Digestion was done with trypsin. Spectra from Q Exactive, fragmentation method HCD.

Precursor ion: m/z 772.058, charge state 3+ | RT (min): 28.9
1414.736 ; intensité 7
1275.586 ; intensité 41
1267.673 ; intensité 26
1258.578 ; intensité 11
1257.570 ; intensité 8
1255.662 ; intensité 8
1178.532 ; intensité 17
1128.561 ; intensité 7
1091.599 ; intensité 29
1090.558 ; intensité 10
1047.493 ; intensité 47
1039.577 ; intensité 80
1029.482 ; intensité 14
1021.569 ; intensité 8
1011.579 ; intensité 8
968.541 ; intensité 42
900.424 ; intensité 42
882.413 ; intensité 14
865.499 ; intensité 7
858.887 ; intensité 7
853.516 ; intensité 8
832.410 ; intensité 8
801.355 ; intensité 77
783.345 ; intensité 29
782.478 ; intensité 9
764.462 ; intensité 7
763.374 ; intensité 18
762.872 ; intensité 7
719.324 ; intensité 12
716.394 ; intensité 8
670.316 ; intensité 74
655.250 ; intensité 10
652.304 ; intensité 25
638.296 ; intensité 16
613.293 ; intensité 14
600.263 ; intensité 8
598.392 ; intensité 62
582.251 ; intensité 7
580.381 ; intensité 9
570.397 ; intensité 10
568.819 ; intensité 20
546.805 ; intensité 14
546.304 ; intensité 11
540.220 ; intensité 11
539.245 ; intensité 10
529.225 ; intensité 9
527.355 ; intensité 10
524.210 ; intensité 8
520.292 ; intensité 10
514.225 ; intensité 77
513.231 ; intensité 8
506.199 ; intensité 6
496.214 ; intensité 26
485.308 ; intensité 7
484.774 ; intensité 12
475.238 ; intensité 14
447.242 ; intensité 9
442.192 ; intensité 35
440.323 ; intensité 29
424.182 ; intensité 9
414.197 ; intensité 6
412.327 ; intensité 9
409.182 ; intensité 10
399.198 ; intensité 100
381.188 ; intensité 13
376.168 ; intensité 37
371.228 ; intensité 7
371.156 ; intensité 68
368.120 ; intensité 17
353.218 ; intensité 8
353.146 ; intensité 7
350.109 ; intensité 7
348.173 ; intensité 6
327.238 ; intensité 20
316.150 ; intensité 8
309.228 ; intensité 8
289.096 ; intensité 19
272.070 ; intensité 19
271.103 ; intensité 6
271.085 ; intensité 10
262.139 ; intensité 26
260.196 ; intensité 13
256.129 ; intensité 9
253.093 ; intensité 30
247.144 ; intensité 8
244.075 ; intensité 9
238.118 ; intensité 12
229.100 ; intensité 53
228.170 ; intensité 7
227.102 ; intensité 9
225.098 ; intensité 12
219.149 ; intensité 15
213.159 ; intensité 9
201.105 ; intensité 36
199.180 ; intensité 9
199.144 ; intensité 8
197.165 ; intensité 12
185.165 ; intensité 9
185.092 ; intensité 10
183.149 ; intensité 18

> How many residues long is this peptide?
22 residues long.

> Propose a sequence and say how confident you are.
  KVVISAPSADAPMFVMGVN[+0.9840]HDK (near certain)

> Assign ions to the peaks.
185.092 -> internal-PS | 185.165 -> internal-VI-CO | 199.144 -> internal-VV | 201.105 -> internal-PM-CO | 213.159 -> internal-VI | 219.149 -> internal-FV-CO | 225.098 -> internal-N[+0.9840]H-CO | 228.170 -> b2 | 229.100 -> internal-PM | 238.118 -> internal-SAP-H2O | 247.144 -> internal-FV | 253.093 -> internal-N[+0.9840]H | 256.129 -> internal-SAP | 262.139 -> y2 | 309.228 -> b3-H2O | 327.238 -> b3 | 368.120 -> internal-N[+0.9840]HD | 371.156 -> internal-PSAD | 371.228 -> internal-VISA | 376.168 -> internal-PMF | 381.188 -> y3-H2O | 399.198 -> y3 | 409.182 -> internal-GVN[+0.9840]H | 412.327 -> a4 | 440.323 -> b4 | 442.192 -> internal-PSADA | 475.238 -> internal-PMFV | 484.774 -> b10 2+ | 496.214 -> y4-H2O | 514.225 -> y4 | 520.292 -> b11 2+ | 527.355 -> b5 | 539.245 -> internal-PSADAP | 568.819 -> b12 2+ | 570.397 -> a6 | 580.381 -> b6-H2O | 598.392 -> b6 | 613.293 -> y5 | 638.296 -> y11 2+ | 652.304 -> y6-H2O | 670.316 -> y6 | 764.462 -> b8-H2O | 782.478 -> b8 | 783.345 -> y7-H2O | 801.355 -> y7 | 853.516 -> b9 | 858.887 -> y16 2+ | 882.413 -> y8-H2O | 900.424 -> y8 | 968.541 -> b10 | 1011.579 -> a11 | 1021.569 -> b11-H2O | 1029.482 -> y9-H2O | 1039.577 -> b11 | 1047.493 -> y9 | 1178.532 -> y10 | 1257.570 -> y11-H2O | 1258.578 -> y11-H2O isotope | 1267.673 -> b13 | 1275.586 -> y11 | 1414.736 -> b14

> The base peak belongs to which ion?
Peak at m/z 399.198, assigned y3: the last 3 residues (HDK), charge 1+.

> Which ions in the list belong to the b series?
b2, b3, b4, b5, b6, b8, b9, b10, b11, b12, b13 and b14.